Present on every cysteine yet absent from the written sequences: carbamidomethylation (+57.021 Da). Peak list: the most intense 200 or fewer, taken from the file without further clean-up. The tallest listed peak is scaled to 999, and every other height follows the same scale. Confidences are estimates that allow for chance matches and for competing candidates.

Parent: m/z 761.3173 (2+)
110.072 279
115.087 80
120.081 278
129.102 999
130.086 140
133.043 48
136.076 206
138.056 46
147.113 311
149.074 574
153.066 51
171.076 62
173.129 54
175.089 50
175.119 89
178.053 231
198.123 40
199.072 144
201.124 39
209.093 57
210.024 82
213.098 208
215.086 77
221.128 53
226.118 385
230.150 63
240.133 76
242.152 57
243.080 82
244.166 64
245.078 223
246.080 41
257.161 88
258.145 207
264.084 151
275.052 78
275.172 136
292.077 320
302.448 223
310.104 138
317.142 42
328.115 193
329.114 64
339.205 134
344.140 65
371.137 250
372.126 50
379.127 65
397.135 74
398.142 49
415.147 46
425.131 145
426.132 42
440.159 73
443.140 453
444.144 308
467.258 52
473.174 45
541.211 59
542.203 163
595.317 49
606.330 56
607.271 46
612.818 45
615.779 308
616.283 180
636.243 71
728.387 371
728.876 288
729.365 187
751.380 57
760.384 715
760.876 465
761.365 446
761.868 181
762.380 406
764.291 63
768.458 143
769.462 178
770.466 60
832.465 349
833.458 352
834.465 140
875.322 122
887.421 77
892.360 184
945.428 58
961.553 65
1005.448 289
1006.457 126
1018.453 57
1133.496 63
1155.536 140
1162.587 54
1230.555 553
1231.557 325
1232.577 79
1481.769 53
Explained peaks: [(213.098, "y2"), (344.140, "y3"), (473.174, "y4"), (636.243, "y5"), (764.291, "y6"), (892.360, "y7"), (1005.448, "y8"), (1133.496, "y9"), (1230.555, "y10"), (615.779, "y10²⁺"), (292.077, "b2"), (875.322, "y7-NH3"), (607.271, "y10-NH3²⁺"), (264.084, "a2"), (339.205, "internal PQL"), (467.258, "internal PQLQ"), (595.317, "internal PQLQQ"), (110.072, "immonium H"), (133.043, "immonium C(cam)"), (136.076, "immonium Y"), (616.283, "y10²⁺ M+1"), (1006.457, "y8 M+1"), (1231.557, "y10 M+1")]
ID: MCPQLQQYEMHG [very strong, 99%]
Modifications: only the fixed ones
Formula: C63H96N18O20S3
Cleavages seen: 9 of 11
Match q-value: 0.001
Precursor neutral mass: 1520.620 Da
Order taken from the database: M1-C2, H11-G12

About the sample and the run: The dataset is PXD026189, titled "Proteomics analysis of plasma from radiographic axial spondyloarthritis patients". Sampled organism(s): Homo sapiens. Recorded for this sample: material: depleted plasma; treatment: adalimumab; clinical group: axial spondyloarthritis, non-responder. Digestion: trypsin. The measurements were made on Q Exactive HF.